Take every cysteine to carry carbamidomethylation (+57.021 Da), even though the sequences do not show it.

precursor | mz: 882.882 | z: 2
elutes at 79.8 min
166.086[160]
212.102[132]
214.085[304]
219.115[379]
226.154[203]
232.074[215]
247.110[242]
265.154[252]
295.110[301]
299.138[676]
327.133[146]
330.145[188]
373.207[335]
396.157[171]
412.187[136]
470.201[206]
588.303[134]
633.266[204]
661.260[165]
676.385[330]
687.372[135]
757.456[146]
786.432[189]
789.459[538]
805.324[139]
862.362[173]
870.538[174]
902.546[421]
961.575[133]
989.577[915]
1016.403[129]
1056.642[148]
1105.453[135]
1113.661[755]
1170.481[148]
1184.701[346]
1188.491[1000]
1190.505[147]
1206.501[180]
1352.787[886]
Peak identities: 1188.49 is b12-18 | 299.14 is a2 | 265.15 is y2 | 633.27 is a6 | 1206.50 is b12 | 396.16 is int TFM[+15.9949] | 661.26 is b6 | 166.09 is y1 | 327.13 is b2 | 412.19 is y3 | 1105.45 is b11 | 1016.40 is b10-18
Peptide call: YYGGGYGSTQATFM[+15.9949]VF
Assignment confidence: confident
PTMs: oxidation on M14
Chemical formula: C82H109N17O25S
Monoisotopic mass: 1763.7501 Da
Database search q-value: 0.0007
Termini: one end was not made by the enzyme

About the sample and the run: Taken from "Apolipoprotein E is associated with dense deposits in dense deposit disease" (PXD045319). The analysed material came from Homo sapiens. Experimental condition: material: laser-microdissected glomeruli (FFPE kidney biopsy); clinical group: dense deposit disease. Digest: trypsin.